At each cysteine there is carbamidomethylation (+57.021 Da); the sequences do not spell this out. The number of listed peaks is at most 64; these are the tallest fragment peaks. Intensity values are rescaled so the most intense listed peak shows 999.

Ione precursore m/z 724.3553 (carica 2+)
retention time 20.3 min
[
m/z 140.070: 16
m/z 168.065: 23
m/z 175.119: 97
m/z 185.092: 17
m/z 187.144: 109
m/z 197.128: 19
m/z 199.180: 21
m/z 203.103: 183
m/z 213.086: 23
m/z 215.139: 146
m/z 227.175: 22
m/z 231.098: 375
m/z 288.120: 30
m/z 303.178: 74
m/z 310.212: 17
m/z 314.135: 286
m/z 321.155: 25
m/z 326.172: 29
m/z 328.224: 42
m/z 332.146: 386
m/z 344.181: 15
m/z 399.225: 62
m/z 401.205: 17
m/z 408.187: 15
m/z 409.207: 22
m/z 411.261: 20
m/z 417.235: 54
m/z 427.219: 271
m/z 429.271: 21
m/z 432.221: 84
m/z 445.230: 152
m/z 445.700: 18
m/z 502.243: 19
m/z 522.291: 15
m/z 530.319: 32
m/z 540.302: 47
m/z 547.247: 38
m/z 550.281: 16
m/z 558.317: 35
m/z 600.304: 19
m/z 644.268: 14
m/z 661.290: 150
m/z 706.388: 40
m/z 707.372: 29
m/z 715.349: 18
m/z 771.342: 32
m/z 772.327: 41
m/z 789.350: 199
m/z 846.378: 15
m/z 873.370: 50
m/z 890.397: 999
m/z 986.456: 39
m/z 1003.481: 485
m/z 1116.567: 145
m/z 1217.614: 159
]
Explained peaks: 175.119 (y1), 303.178 (y2), 432.221 (y3), 547.247 (y4), 661.290 (y5), 789.350 (y6), 890.397 (y7), 445.700 (y7²⁺), 1003.481 (y8), 502.243 (y8²⁺), 1116.567 (y9), 1217.614 (y10), 231.098 (b2), 332.146 (b3), 445.230 (b4), 558.317 (b5), 644.268 (y5-NH3), 771.342 (y6-H2O), 772.327 (y6-NH3), 873.370 (y7-NH3), 986.456 (y8-NH3), 600.304 (y10-H2O²⁺), 213.086 (b2-H2O), 314.135 (b3-H2O), 427.219 (b4-H2O), 540.302 (b5-H2O), 203.103 (a2), 417.235 (a4), 530.319 (a5), 715.349 (precursor-H2O²⁺), 187.144 (internal TL-CO), 197.128 (internal TL-H2O), 199.180 (internal LI-CO), 215.139 (internal TL), 227.175 (internal LI), 310.212 (internal TLI-H2O), 326.172 (internal ETL-H2O), 328.224 (internal TLI), 344.181 (internal ETL), 429.271 (internal TLIT)
Candidates:
#1 TETLITQNDEQR | 0.99
Precursor mass error: +0.7 ppm | Bond coverage: 10 of 11 | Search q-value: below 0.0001 | Taxon: Photorhabdus laumondii | Order not shown by the fragments: T1-E2

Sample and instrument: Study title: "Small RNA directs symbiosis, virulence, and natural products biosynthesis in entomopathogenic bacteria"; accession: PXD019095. The analysed material came from Photorhabdus laumondii. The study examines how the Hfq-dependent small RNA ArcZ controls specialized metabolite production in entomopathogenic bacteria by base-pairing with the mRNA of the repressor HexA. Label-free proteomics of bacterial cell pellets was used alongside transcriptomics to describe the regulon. Cleavage enzyme: trypsin. Data acquired on Q Exactive.